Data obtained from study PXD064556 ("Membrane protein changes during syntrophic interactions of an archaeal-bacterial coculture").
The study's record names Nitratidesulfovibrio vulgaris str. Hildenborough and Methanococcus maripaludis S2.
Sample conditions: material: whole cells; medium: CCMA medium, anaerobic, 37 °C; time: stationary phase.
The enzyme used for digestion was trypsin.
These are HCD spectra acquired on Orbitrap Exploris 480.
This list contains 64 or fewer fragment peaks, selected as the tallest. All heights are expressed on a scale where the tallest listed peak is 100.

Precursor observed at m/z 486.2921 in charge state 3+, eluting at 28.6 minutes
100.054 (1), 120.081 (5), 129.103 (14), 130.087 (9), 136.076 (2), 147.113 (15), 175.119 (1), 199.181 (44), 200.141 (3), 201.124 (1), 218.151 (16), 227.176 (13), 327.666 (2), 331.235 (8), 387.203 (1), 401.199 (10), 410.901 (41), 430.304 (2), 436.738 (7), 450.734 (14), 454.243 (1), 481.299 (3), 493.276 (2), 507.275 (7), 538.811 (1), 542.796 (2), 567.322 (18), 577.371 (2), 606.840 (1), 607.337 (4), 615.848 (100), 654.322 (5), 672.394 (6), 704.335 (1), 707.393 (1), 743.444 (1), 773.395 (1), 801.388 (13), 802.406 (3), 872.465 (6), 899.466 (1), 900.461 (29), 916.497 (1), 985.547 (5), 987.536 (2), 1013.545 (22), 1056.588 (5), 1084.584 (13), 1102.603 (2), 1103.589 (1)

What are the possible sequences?
ILPGDRVEFVLAK
ID confidence: very strong, 99%

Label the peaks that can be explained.
| m/z | ion |
|---|---|
| 120.08 | imm. F |
| 129.10 | y1-H2O |
| 130.09 | y1-NH3 |
| 147.11 | y1 |
| 199.18 | a2 |
| 200.14 | y2-H2O |
| 201.12 | y2-NH3 |
| 218.15 | y2 |
| 227.18 | b2 |
| 331.24 | y3 |
| 410.90 | y11 3+ |
| 430.30 | y4 |
| 481.30 | y8 2+ |
| 538.81 | y9 2+ |
| 567.32 | y10 2+ |
| 577.37 | y5 |
| 606.84 | y11-H2O 2+ |
| 607.34 | y11-NH3 2+ |
| 615.85 | y11 2+ |
| 654.32 | PGDRVE internal |
| 672.39 | y12 2+ |